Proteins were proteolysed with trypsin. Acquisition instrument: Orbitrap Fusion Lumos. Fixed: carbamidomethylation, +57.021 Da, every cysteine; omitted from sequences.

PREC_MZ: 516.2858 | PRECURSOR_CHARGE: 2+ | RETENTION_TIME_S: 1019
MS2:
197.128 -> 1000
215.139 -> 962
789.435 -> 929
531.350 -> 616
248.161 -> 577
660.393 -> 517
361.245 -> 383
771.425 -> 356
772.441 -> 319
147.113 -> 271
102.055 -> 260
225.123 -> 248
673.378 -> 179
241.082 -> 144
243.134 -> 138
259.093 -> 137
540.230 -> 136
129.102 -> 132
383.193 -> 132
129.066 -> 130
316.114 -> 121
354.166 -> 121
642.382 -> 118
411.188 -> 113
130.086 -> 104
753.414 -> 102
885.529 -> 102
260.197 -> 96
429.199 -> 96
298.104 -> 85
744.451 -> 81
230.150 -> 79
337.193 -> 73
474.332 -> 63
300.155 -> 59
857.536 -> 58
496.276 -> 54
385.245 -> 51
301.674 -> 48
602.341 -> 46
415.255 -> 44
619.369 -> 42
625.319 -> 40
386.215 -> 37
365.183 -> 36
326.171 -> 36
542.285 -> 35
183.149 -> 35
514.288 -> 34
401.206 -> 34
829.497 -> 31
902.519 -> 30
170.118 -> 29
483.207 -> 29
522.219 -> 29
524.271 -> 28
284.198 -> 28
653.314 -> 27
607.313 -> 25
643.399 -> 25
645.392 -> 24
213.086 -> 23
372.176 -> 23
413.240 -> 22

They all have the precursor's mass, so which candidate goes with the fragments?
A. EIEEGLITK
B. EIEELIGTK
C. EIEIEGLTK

EIEEGLITK, choice A. Matched b and y ion counts: 10 for A, 8 for B and 8 for C.

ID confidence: confident
Peak assignments:
215.14,a2
789.44,y7
531.35,y5
248.16,y2
660.39,y6
361.25,y3
771.43,y7-H2O
147.11,y1
102.06,a1
225.12,b2-H2O
241.08,internal-EE-H2O
243.13,b2
259.09,internal-EE
540.23,b5-H2O
129.10,y1-H2O
316.11,internal-EEG
354.17,b3-H2O
642.38,y6-H2O
130.09,y1-NH3
429.20,internal-IEEG
298.10,internal-EEG-H2O
230.15,y2-H2O
474.33,y4
300.16,internal-EGL
385.25,internal-GLIT
386.22,y7-H2O(2+)
902.52,y8
483.21,b4-H2O
284.20,internal-GLI
653.31,b6-H2O
372.18,b3
413.24,internal-EGLI